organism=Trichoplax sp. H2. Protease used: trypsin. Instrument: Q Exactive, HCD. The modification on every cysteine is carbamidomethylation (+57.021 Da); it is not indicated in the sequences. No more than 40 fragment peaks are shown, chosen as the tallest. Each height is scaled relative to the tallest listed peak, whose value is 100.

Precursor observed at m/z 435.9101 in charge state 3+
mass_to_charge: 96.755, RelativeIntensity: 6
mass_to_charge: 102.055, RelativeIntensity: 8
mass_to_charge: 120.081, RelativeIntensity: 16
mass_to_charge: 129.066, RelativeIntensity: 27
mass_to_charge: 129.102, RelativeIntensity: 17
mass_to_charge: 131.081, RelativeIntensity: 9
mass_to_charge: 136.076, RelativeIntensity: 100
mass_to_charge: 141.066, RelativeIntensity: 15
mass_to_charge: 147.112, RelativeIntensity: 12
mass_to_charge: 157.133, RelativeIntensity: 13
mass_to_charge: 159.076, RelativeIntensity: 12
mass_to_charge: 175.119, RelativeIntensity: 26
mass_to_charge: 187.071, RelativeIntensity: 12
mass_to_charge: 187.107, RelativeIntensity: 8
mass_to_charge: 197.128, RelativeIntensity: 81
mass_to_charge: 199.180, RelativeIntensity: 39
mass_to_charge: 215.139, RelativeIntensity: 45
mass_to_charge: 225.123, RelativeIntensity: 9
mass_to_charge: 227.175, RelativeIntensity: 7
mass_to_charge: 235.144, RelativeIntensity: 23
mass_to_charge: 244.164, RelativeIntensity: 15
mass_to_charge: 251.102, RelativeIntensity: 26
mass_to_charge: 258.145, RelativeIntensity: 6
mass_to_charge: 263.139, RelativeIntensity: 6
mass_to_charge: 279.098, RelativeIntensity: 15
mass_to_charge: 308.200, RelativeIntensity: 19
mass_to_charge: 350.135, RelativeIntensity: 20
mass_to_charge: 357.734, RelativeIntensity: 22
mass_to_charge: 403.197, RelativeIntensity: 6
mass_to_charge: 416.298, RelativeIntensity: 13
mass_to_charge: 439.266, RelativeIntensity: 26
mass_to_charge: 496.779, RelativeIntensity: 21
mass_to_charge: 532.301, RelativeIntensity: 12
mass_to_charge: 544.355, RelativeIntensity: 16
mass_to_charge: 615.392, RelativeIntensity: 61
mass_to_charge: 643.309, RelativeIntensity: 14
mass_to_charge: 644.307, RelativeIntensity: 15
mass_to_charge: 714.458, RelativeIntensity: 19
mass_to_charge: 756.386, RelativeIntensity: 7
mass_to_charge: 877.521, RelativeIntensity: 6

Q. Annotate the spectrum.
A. 102.06 -> a1, 136.08 -> Imm-Y, 159.08 -> int. AD-CO, 175.12 -> y1, 187.07 -> int. AD, 215.14 -> a2, 225.12 -> b2-H2O, 235.14 -> int. YV-CO, 251.10 -> int. DY-CO, 263.14 -> int. YV, 279.10 -> int. DY, 308.20 -> y5++, 350.14 -> int. ADY, 357.73 -> y6++, 416.30 -> y3, 439.27 -> y7++, 496.78 -> y8++, 532.30 -> y9++, 544.36 -> y4, 615.39 -> y5, 714.46 -> y6, 877.52 -> y7

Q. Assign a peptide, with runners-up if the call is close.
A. EIADYVAQLKR (99%)

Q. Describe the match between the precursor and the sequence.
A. Since the calculated m/z is 435.9102, the error works out to -0.3 ppm.

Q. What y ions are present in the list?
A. y1, y3, y4, y5, y6, y7, y8 and y9.

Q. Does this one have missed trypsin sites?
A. 1, namely after K10.